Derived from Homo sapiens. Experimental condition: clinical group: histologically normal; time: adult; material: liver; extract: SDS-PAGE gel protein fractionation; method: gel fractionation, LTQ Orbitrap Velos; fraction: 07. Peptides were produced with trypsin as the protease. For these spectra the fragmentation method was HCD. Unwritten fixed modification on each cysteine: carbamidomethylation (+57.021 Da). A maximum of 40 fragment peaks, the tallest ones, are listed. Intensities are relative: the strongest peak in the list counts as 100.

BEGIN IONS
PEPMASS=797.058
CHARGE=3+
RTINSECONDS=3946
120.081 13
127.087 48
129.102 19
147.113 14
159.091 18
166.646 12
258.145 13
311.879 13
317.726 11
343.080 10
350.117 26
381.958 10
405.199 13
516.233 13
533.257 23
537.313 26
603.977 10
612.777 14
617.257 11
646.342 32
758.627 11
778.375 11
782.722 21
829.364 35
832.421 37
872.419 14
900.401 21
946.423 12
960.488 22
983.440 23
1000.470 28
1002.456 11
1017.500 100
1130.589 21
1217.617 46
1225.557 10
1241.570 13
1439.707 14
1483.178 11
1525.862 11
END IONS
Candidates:
#1 DYNHWLATK(carb)SLGQWLQEEK, 98%
Mods: carbamylation on K9; Formula: C108H157N29O33; Explained intensity: 62%; Bond coverage: 11 of 18; Protein: Carbamoyl-phosphate synthase [ammonia], mitochondrial (CPS1, P31327); Measured neutral mass: 2388.152 Da; Order taken from the database: D1-L6, T8-K9
Ion assignments:
- y8, 1017.50
- y10, 1217.62
- y6, 832.42
- b6, 829.36
- y5, 646.34
- y8-NH3, 1000.47
- b8-H2O, 983.44
- y4, 533.26
- y7, 960.49
- b7, 900.40
- y9, 1130.59
- y1-H2O, 129.10
- imm W, 159.09
- b14^2, 872.42
- y1, 147.11
- y2-H2O, 258.15
- y4-NH3, 516.23
- y3, 405.20
- b10-H2O, 1241.57